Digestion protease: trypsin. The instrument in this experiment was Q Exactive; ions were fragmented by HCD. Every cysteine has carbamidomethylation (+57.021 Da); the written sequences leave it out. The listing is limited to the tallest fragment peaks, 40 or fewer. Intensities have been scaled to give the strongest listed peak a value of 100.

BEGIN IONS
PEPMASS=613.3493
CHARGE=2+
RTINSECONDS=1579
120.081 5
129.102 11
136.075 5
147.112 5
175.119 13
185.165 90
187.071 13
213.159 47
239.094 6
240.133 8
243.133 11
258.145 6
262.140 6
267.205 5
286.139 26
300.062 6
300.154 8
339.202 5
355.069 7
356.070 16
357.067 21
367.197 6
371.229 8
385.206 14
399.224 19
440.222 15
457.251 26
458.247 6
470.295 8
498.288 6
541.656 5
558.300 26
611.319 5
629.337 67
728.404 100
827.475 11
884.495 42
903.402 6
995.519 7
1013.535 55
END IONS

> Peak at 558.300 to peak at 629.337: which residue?
A gap of 71.037 fits alanine (A), residue mass 71.037.

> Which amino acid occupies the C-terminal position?
Arginine, R.

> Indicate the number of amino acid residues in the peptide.
The peptide has 12 residues.

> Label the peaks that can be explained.
175.119 = y1 | 457.251 = y4 | 558.300 = y5 | 629.337 = y6 | 728.404 = y7 | 827.475 = y8 | 884.495 = y9 | 1013.535 = y10 | 213.159 = b2 | 399.224 = b4 | 498.288 = b5 | 440.222 = y4-NH3 | 995.519 = y10-H2O | 185.165 = a2 | 371.229 = a4 | 470.295 = a5 | 187.071 = internal EG | 243.133 = internal IE | 286.139 = internal EGV | 300.154 = internal IEG | 385.206 = internal EGVV

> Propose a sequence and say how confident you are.
VIEGVVATPNAR
Confidence: confident, 99%
Lower-ranked matches: none in contention

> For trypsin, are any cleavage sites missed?
Missed sites: 0.

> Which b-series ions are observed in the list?
b2, b4 and b5.